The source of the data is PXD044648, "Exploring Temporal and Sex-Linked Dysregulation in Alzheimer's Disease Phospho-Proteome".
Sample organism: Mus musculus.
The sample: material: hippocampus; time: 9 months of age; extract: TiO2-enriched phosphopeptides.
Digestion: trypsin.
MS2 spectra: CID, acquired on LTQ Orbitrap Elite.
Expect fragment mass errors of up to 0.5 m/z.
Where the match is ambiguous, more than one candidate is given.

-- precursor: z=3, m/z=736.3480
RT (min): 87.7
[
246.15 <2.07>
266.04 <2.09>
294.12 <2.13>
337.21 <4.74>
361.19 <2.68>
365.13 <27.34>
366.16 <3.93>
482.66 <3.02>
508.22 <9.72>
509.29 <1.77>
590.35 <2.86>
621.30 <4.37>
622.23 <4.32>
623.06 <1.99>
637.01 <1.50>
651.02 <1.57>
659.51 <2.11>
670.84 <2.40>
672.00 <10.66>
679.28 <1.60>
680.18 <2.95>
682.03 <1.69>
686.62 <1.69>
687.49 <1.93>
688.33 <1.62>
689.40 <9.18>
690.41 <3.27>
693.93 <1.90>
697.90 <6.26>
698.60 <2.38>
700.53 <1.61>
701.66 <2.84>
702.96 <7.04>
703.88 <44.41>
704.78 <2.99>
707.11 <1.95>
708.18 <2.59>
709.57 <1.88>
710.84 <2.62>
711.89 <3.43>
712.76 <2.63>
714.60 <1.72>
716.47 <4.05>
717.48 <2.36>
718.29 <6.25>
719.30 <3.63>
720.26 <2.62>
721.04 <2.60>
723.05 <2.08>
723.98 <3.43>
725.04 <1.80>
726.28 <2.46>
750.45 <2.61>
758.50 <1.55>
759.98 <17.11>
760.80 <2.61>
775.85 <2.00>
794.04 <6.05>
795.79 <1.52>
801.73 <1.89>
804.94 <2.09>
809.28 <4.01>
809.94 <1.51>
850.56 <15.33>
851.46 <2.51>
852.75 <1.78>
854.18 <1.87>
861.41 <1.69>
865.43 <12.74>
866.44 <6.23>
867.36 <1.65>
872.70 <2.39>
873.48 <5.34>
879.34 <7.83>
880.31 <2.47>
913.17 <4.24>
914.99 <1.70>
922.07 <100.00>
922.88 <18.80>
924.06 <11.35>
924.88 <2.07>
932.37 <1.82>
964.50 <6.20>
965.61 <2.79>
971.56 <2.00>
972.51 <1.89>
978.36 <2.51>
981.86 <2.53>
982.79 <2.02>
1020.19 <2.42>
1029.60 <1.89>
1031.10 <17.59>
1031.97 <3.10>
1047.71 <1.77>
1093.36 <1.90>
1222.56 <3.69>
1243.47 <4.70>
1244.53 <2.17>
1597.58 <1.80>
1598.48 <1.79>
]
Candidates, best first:
- APPVPGAVSGGS[Phospho]GEVDELFDVK 85%
- APPVPGAVS[Phospho]GGSGEVDELFDVK 10%
The fragments leave the site open.
Mods: phosphorylation on S12; Chemical formula: C94H148N23O36P; Calculated monoisotopic mass: 2206.0195 Da; Matched intensity: 61%; Bond coverage: 13 of 21; Species: Mus musculus; Neutral mass: 2206.022 Da; Residues the ladder does not order: A1-P3, P5-A7, G10-E14
Annotation, assuming the first: 246.15 -> y2; 266.04 -> b3; 337.21 -> a4; 361.19 -> y3; 365.13 -> b4; 366.16 -> b4 isotope; 482.66 -> y8++; 508.22 -> y4; 509.29 -> y4 isotope; 590.35 -> b7; 621.30 -> y5; 672.00 -> b15++; 689.40 -> b8; 690.41 -> b8 isotope; 703.88 -> parent-H3PO4+++; 710.84 -> y14-H3PO4++; 716.47 -> y13++; 750.45 -> y6; 759.98 -> y14++; 809.28 -> y15++; 850.56 -> b18++; 865.43 -> y7; 866.44 -> y7 isotope; 922.07 -> y18++; 964.50 -> y8; 965.61 -> y8 isotope; 1031.10 -> b21++; 1243.47 -> b14